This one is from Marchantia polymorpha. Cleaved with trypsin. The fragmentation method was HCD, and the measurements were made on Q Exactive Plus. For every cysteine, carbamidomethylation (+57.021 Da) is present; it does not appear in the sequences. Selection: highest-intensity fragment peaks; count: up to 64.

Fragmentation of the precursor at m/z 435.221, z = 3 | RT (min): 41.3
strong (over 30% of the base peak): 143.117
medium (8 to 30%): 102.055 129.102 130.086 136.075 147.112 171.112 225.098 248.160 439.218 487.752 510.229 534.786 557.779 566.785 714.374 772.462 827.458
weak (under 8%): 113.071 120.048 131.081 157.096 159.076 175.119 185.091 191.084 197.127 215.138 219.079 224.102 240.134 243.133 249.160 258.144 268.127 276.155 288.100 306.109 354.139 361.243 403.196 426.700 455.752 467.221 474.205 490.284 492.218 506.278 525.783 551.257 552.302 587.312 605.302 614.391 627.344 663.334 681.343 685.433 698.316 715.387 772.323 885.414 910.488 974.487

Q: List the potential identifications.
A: SHPTSLEIYEK [near certain, 99%]

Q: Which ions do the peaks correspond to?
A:
102.055	immonium E
129.102	y1-H2O
130.086	y1-NH3
136.075	immonium Y
147.112	y1
225.098	b2
258.144	y2-H2O
276.155	y2
439.218	y3
492.218	b5-H2O
510.229	b5
552.302	y4
605.302	b6-H2O
663.334	y5-H2O
681.343	y5
Apparently also in the isolation window: AVGTM(+15.99)LSHELTK (3+, m/z 434.90): b2 171.112, y2 248.160, y3 361.243, y4 490.284, y5 627.344, y6 714.374, y7 827.458